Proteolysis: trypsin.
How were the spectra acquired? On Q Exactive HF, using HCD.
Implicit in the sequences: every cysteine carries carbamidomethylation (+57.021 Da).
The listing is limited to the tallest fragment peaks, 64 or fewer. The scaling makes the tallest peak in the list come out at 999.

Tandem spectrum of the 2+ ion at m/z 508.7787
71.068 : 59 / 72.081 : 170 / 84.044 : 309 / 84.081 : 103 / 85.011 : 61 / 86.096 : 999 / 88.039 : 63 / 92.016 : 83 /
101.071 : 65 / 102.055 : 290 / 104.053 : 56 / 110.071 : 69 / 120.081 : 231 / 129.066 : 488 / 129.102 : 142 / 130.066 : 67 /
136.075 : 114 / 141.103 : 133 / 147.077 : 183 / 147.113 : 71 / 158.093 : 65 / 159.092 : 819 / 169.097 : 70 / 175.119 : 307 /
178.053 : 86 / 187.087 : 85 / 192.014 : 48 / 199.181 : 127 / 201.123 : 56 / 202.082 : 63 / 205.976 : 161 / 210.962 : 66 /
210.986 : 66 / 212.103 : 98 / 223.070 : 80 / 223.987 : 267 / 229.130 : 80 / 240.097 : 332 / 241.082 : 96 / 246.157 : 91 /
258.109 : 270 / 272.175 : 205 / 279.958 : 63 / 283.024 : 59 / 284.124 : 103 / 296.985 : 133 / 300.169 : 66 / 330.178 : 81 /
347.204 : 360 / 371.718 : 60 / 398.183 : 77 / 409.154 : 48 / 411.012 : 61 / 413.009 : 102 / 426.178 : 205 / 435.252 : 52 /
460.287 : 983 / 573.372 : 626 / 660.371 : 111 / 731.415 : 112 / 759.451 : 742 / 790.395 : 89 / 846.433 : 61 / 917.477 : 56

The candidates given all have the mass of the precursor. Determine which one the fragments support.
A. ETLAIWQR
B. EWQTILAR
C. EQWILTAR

C

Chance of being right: 0.99
Fragment matches: 175.12: y(1), 246.16: y(2), 347.20: y(3), 460.29: y(4), 573.37: y(5), 759.45: y(6), 258.11: b(2), 158.09: y(1)-17, 229.13: y(2)-17, 330.18: y(3)-17, 371.72: y(6)-17^2+, 435.25: y(7)-18^2+, 240.10: b(2)-18, 241.08: b(2)-17, 426.18: b(3)-18, 102.06: a(1), 272.18: int WI-28, 300.17: int WI, 84.04: imm(E-18), 86.10: imm(L/I), 101.07: imm(Q), 159.09: imm(W)